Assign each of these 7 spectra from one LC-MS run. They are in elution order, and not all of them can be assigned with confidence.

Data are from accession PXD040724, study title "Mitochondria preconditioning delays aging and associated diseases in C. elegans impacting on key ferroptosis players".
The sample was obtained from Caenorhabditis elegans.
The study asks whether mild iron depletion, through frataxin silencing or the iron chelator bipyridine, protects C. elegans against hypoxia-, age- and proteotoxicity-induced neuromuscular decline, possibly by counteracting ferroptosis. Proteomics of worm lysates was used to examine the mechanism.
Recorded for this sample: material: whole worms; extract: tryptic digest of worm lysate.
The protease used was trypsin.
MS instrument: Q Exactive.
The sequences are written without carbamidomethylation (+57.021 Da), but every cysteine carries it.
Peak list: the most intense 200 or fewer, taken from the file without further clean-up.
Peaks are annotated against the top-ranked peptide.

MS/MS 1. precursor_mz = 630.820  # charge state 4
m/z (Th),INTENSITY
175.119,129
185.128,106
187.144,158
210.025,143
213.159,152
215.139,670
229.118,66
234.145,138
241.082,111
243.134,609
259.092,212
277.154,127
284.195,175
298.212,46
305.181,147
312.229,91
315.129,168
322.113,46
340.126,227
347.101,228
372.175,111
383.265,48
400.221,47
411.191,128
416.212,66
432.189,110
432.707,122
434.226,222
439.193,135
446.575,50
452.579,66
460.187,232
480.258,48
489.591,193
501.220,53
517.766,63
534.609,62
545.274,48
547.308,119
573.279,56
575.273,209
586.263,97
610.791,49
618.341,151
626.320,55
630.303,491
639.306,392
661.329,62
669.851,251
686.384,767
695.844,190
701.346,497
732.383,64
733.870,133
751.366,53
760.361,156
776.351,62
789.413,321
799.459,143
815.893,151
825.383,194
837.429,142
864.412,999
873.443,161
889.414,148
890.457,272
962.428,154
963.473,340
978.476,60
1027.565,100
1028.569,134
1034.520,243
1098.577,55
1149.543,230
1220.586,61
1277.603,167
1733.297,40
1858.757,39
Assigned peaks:
234.145	y2
305.181	y3
322.113	b3-H2O
340.126	b3
416.212	y4-H2O
434.226	y4
439.193	b4
489.591	b12³⁺
547.308	y5
586.263	b5
618.341	y6
626.320	p-NH3⁴⁺
661.329	b11-NH3²⁺
669.851	b11²⁺
732.383	y7
733.870	b12²⁺
789.413	y8
873.443	y9-NH3
890.457	y9
978.476	b17-NH3²⁺
1034.520	b18-H2O²⁺
Call: SDHVFKFQVLHQYTGNALEASK selected as M+1, 0.75 / SDHVFKFQ[Deamidated]VLHQYTGNALEASK, 0.10 / SDHVFKFQVLHQ[Deamidated]YTGNALEASK, 0.10
The extra dalton could be deamidation or an isotope peak.
From protein: Up-regulated in Daf-2 domain-containing protein (pud-2.1, G5EBF3); Location: 22-43

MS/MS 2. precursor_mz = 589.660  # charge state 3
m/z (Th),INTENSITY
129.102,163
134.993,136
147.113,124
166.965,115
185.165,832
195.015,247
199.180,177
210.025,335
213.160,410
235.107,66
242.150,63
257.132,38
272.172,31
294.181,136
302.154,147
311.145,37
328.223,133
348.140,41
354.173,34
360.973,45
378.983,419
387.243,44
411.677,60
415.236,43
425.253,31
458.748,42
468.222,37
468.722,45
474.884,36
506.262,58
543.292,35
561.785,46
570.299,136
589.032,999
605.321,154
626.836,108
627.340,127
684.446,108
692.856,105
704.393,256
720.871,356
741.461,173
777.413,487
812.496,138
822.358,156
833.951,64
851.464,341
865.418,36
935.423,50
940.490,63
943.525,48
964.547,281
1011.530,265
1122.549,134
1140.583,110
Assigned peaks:
129.102	y1-H2O
147.113	y1
185.165	a2
213.160	b2
242.150	int(IQ)
294.181	y2
302.154	int(LGM)
415.236	int(LLGM)
506.262	y8²⁺
561.785	y9-NH3²⁺
570.299	y9²⁺
626.836	y10²⁺
627.340	y10²⁺ 13C
720.871	y12²⁺
777.413	y13²⁺
833.951	y14²⁺
940.490	y7
1011.530	y8
1122.549	y9-NH3
Call: VLLGMIQANKEQFFK selected as M+1, 0.99
Molecular formula: C82H132N20O21S; Calculated mass: 1764.9597 Da; Backbone bonds with an ion: 9 of 14; From protein: Probable glutathione S-transferase gst-36 (gst-36, Q09607); Location: 110-124; Residues whose order the peaks leave open: G4-M5, N9-F13

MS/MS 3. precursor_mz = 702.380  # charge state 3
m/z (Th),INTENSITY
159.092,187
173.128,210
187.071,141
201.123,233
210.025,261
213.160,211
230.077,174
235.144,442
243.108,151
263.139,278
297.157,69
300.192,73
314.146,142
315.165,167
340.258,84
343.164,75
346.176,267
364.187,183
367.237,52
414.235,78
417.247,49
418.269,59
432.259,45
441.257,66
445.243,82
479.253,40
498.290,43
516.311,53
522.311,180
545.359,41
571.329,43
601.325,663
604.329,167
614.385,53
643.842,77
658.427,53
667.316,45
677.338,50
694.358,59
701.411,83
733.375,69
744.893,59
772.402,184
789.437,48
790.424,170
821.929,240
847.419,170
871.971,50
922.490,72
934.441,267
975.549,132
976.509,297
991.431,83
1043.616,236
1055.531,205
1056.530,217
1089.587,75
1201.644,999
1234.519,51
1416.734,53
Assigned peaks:
173.128	int(VT-CO)
201.123	int(VT)
230.077	int(N[Deamidated]GG)
235.144	a2
263.139	b2
300.192	int(VTV)
343.164	int(N[Deamidated]GGI)
346.176	b3-H2O
364.187	b3
432.259	y3
445.243	b4-H2O
601.325	y10²⁺
658.427	y5
772.402	y14²⁺
821.929	y15²⁺
975.549	y8
1201.644	y10
Call: YVTVVN[Deamidated]GGIPETTDLLKER, 0.90
Molecular formula: C93H153N23O32; Calculated mass: 2104.1052 Da; Backbone bonds with an ion: 8 of 18; From protein: Aldehyde dehydrogenase (alh-4, A0A486WWU7); Location: 161-179; Residues whose order the peaks leave open: Y1-V2, N6-I9, P10-E11, T12-D14, K17-R19

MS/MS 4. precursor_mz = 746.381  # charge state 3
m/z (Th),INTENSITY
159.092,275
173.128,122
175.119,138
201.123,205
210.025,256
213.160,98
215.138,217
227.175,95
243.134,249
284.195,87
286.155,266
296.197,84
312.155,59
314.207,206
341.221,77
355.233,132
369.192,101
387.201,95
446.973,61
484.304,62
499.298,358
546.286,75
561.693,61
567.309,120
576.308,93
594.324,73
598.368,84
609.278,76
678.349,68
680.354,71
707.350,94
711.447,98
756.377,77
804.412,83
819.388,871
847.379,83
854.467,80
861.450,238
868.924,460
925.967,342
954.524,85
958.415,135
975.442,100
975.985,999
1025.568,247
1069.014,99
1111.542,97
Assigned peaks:
159.092	immonium W
175.119	y1
213.160	int(LV)
215.138	int(TL)
243.134	int(EL)
286.155	b2
296.197	int(TLV-H2O)
314.207	int(TLV)
369.192	b3-H2O
387.201	b3
819.388	y13²⁺
868.924	y14²⁺
975.985	y16²⁺
1069.014	y17²⁺
Call: VWTLVFSQSEEVEELRER selected as M+1, 0.90
Molecular formula: C99H154N26O33; Calculated mass: 2235.1172 Da; Backbone bonds with an ion: 6 of 17; From protein: Dynein heavy chain, cytoplasmic (dhc-1, Q19020); Location: 900-917; Residues whose order the peaks leave open: F6-E17

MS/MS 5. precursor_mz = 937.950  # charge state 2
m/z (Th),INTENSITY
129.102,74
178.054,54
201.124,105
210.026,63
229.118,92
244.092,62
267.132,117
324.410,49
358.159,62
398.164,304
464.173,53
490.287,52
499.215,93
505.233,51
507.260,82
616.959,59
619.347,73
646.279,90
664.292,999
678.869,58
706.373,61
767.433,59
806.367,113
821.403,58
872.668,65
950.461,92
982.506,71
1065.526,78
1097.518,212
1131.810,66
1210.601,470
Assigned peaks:
201.124	a2
229.118	b2
244.092	int(NE)
267.132	y2
358.159	b3
398.164	int(PGNE)
499.215	int(PGNET)
505.233	b4
646.279	y6-H2O
664.292	y6
821.403	b7
950.461	b8-H2O
1097.518	b9
1210.601	b10
Call: VEEFSTKFEIPGNETF selected as M+1, 0.90
Molecular formula: C86H124N18O29; Calculated mass: 1872.8782 Da; Backbone bonds with an ion: 7 of 15; From protein: Serine hydroxymethyltransferase (mel-32, P50432); Location: 492-507; Residues whose order the peaks leave open: V1-E2, S5-K7, F8-E9, P11-E14, T15-F16

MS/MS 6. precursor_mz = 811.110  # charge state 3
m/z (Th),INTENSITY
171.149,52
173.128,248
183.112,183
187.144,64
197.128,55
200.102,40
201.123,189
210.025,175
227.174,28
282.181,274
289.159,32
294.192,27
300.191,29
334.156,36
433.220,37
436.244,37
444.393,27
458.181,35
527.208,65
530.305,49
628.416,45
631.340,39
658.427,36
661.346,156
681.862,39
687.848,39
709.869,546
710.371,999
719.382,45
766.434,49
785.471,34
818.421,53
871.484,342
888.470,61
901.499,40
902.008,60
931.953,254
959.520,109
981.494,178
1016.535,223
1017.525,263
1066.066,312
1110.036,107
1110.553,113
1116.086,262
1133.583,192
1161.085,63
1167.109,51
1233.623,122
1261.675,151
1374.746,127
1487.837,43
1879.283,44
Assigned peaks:
173.128	a2
183.112	b2-H2O
201.123	b2
282.181	b3-H2O
289.159	y2
300.191	b3
436.244	y8²⁺
530.305	y5
631.340	y11²⁺
661.346	y6
871.484	y8
901.499	y16²⁺
902.008	y16²⁺ 13C
1016.535	y18²⁺
1066.066	y19²⁺
1133.583	y10
1261.675	y11
1374.746	y12
1487.837	y13
Call: VTVVDDQSVILKDFPLMAAVNR selected as M+1, 0.99
Molecular formula: C108H180N28O33S; Calculated mass: 2429.2988 Da; Backbone bonds with an ion: 12 of 21; From protein: Putative aminopeptidase W07G4.4 (lap-2, Q27245); Location: 218-239; Residues whose order the peaks leave open: V1-T2, Q7-V9, D13-F14, P15-L16, A18-V20, N21-R22

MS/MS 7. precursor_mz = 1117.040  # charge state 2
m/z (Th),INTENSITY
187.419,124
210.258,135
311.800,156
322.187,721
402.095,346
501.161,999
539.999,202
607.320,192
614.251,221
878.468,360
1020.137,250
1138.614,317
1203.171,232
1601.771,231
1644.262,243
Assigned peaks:
322.187	y2
607.320	y5
878.468	y8
1138.614	y10
1601.771	y14
Call: CEEVLSNDFFLTAVLGDFR selected as M+1, 0.90
Molecular formula: C100H150N24O32S; Calculated mass: 2231.0569 Da; Backbone bonds with an ion: 5 of 18; From protein: Eukaryotic translation initiation factor 3 subunit E (eif-3.E, O61820); Location: 313-331; Residues whose order the peaks leave open: C1-L5, S6-F9, F10-L11, T12-V14, L15-D17, F18-R19